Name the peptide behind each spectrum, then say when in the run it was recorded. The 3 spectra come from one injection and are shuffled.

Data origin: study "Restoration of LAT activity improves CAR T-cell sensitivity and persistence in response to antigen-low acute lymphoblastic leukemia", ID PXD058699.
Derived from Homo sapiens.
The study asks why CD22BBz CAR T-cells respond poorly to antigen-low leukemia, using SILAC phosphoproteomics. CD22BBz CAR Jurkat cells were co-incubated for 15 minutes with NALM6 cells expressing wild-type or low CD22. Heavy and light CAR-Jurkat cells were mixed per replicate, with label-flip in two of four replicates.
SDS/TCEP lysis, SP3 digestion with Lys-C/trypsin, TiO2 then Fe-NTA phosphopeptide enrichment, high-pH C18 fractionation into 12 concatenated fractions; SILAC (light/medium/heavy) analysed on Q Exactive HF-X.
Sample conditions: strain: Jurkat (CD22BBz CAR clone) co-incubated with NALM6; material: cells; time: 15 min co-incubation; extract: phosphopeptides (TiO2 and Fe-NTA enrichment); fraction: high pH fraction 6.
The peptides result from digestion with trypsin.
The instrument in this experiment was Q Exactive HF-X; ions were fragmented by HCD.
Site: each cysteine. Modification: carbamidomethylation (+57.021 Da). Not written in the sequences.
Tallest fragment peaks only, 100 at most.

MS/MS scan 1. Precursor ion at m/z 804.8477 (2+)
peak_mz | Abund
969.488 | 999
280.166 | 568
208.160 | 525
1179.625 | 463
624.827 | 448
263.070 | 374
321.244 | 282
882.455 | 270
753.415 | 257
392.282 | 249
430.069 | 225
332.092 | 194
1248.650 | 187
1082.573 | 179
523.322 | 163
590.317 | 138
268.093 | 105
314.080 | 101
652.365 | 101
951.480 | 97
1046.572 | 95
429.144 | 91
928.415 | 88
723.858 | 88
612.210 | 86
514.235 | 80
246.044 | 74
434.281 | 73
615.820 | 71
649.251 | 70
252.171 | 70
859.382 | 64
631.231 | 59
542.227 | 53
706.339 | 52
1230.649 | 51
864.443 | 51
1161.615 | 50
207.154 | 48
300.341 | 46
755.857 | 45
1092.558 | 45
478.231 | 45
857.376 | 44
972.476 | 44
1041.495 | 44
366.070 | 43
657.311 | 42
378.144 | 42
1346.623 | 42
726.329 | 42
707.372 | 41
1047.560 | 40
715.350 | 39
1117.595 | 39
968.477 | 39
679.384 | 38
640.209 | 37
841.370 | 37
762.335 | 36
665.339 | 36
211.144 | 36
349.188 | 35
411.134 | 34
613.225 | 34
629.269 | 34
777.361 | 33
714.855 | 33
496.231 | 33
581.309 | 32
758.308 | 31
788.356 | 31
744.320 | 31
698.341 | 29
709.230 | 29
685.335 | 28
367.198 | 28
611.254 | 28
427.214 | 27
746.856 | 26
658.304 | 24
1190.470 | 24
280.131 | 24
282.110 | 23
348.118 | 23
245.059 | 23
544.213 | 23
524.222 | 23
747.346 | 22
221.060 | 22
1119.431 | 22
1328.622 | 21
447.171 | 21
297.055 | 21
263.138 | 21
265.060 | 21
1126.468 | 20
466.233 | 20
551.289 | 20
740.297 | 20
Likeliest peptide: DM[Oxidation]S[Phospho]PLSETEMALGK[Label:2H(4)]
Estimated confidence: 99%
Next best: nothing close
Peak annotations: y2 (208.16), y3 (321.24), y4 (392.28), y5 (523.32), y6 (652.37), y7 (753.42), y8 (882.46), y9 (969.49), y10 (1082.57), y11 (1179.63), y11(2+) (590.32), y12 (1346.62), b2 (263.07), b3 (430.07), b5 (640.21), y8-H2O (864.44), y9-H2O (951.48), y11-H2O (1161.62), y11-H2O(2+) (581.31), y12-H3PO4 (1248.65), y12-H2O (1328.62), y12-H3PO4(2+) (624.83), y13-H3PO4(2+) (698.34), b2-H2O (245.06), b3-H3PO4 (332.09), b3-CH4SO (366.07), b4-H3PO4 (429.14), b5-H3PO4 (542.23), b6-H2O (709.23), b7-H3PO4 (758.31), b10-H3PO4 (1119.43), b11-H3PO4 (1190.47), a5 (612.21), p-H3PO4(2+) (755.86), PL internal (211.14), S[Phospho]P internal (265.06), S[Phospho]PL internal (378.14), SETE internal (447.17), PLSETE internal (657.31)
tR = 90.4 min

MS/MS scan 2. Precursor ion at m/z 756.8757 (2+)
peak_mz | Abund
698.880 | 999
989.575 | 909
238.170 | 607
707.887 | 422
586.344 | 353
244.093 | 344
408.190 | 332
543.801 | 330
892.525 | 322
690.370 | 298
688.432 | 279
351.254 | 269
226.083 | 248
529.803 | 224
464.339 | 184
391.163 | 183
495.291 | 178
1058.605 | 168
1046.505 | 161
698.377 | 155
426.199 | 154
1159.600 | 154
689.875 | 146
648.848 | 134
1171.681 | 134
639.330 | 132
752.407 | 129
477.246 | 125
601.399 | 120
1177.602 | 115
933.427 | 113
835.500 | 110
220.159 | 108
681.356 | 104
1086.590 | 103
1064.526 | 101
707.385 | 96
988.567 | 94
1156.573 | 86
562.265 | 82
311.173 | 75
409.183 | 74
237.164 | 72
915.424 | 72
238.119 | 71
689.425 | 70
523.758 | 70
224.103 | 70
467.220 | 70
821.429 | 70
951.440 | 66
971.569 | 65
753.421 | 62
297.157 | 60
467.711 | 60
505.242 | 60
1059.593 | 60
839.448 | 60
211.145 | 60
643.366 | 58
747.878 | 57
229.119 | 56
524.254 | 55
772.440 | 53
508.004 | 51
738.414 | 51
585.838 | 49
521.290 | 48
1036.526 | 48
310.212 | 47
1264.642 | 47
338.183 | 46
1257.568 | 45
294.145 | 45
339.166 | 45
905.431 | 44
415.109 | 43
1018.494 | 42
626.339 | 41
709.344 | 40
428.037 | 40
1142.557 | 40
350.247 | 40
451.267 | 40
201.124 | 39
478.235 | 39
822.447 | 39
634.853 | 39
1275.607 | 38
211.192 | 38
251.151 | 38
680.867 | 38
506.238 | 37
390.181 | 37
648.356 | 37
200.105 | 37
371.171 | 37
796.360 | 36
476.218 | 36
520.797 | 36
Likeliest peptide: ENLS[Phospho]PGFSHLLSK[Label:2H(4)]
Estimated confidence: 99%
Next best: nothing close
Peak annotations: y2 (238.17), y3 (351.25), y4 (464.34), y5 (601.40), y6 (688.43), y7 (835.50), y8 (892.53), y9 (989.58), y9(2+) (495.29), y10 (1156.57), b2 (244.09), y2-H2O (220.16), y9-H2O (971.57), y10-H3PO4 (1058.61), y10-H3PO4(2+) (529.80), y11-H3PO4 (1171.68), y11-H3PO4(2+) (586.34), y12-H3PO4(2+) (643.37), b2-H2O (226.08), b3-H2O (339.17), b4-H3PO4 (426.20), b9-H3PO4 (951.44), b9-H3PO4(2+) (476.22), b10-H3PO4 (1064.53), b11-H3PO4 (1177.60), b11-H2O (1257.57), b12-H3PO4 (1264.64), p-H3PO4(2+) (707.89), LS internal (201.12), HL internal (251.15), SHL internal (338.18), SHLL internal (451.27), PGFSHL internal (639.33)
tR = 85.8 min

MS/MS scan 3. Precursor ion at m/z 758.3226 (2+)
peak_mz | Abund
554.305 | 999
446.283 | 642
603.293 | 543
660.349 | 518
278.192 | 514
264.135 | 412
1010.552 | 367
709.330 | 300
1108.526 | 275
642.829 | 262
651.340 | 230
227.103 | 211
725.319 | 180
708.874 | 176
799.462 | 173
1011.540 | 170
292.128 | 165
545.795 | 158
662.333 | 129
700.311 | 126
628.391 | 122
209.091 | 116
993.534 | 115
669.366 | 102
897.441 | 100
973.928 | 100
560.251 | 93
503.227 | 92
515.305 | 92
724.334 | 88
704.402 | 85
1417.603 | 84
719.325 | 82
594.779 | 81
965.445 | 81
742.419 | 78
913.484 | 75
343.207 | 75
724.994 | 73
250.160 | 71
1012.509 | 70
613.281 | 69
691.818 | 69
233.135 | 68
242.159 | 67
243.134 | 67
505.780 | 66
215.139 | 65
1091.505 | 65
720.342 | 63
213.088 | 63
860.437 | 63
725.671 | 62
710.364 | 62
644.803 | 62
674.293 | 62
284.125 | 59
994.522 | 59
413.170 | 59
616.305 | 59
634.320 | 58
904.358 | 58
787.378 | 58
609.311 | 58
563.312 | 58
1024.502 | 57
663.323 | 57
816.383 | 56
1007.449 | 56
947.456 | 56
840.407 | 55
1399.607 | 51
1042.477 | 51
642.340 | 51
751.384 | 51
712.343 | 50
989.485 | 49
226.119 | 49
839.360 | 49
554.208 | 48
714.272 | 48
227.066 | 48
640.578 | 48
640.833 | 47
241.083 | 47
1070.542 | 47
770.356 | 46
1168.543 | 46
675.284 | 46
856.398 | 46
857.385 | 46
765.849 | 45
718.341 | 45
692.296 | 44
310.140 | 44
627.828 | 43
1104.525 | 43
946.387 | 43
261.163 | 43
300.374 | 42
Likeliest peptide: ET[Phospho]PPNGNLS[Phospho]PAPR[Label:13C(6)]
Estimated confidence: 99%
Next best: nothing close
Peak annotations: y2 (278.19), y4 (446.28), y5 (613.28), y7 (840.41), y10 (1108.53), y11(2+) (603.29), y2-NH3 (261.16), y5-H3PO4 (515.31), y6-H3PO4 (628.39), y10-H3PO4 (1010.55), y10-NH3 (1091.51), y10-H3PO4(2+) (505.78), y11-H3PO4(2+) (554.31), y11-NH3(2+) (594.78), b2-H3PO4 (213.09), b3-H3PO4 (310.14), b7-H3PO4 (692.30), p-H3PO4(2+) (709.33)
tR = 49.1 min